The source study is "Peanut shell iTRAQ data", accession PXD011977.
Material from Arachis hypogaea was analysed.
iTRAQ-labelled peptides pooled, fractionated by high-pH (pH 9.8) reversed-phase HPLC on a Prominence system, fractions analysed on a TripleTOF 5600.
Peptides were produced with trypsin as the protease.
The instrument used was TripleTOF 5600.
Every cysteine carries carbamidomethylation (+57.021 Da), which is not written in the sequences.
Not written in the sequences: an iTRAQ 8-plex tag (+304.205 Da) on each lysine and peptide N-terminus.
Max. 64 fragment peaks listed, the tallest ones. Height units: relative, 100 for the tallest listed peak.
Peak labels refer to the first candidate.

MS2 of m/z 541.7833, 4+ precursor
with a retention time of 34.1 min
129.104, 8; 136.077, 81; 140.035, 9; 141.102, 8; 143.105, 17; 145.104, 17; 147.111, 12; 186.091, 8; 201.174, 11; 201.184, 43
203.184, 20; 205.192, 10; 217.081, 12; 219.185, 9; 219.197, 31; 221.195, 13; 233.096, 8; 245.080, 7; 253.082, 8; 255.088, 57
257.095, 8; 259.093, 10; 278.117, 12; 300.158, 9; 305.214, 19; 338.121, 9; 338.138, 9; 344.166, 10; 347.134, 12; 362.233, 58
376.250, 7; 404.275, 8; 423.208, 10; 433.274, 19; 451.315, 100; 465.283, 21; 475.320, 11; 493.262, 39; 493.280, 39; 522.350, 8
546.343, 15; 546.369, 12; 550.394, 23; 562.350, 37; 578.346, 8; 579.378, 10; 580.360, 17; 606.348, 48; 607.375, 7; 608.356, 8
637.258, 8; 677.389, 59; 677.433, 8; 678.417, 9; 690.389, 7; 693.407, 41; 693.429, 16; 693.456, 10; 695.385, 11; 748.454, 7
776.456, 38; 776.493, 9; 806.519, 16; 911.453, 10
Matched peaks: 451.32 is y1, 580.36 is y2, 695.39 is y3, 911.45 is y5, 362.23 is b1, 493.28 is b2, 606.35 is b3, 677.39 is b4, 776.46 is b5, 562.35 is y2-H2O, 465.28 is a2, 217.08 is internal-SE, 136.08 is imm Y
Matches:
1. GMLAVYNSLSEDEK | secure
PTMs: only the fixed ones | Matched intensity: 43% | Bond coverage: 9 of 13 | Neutral mass: 2163.104 Da | Order taken from the database: Y6-L9, S10-E11